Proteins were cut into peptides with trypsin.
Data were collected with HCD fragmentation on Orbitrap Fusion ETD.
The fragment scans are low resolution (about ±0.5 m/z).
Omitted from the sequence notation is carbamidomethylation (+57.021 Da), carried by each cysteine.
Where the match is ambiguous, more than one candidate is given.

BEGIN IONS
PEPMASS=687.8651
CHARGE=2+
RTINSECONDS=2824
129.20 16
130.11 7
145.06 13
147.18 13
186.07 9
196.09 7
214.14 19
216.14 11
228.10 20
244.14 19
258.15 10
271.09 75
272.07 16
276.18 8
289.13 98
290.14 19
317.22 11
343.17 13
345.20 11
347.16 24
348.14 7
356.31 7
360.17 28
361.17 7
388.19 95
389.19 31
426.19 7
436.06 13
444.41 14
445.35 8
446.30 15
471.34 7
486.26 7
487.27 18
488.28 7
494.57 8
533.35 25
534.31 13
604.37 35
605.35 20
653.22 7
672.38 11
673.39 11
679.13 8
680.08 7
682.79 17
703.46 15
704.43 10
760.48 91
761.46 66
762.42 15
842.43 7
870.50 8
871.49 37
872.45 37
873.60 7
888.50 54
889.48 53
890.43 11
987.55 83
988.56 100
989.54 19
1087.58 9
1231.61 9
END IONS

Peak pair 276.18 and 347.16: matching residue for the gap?
A residue mass of 71.04, that of alanine (A), matches the observed gap of 70.98.

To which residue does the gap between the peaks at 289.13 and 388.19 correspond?
The peaks are 99.06 apart, matching valine (V) with residue mass 99.07.

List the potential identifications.
(carb)-TSGVVQGVASVAEK - high

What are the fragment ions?
b3	289.13
b4	388.19
y8	760.48
y10	987.55
b3-H2O	271.09
y9	888.50
y9-NH3	871.49
y6	604.37
b4 iso1	389.19
a4	360.17
y5	533.35
y3	347.16
b2-H2O	214.14
b5	487.27
y1-H2O	129.20
y7	703.46
y4	446.30
y1	147.18
b1	145.06
b7	672.38
y2-H2O	258.15
y9-H2O	870.50
y2	276.18
y10^2	494.57
b5 iso1	488.28
b9	842.43

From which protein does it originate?
Beta-synuclein (Sncb, Q91ZZ3), residues 44 to 57.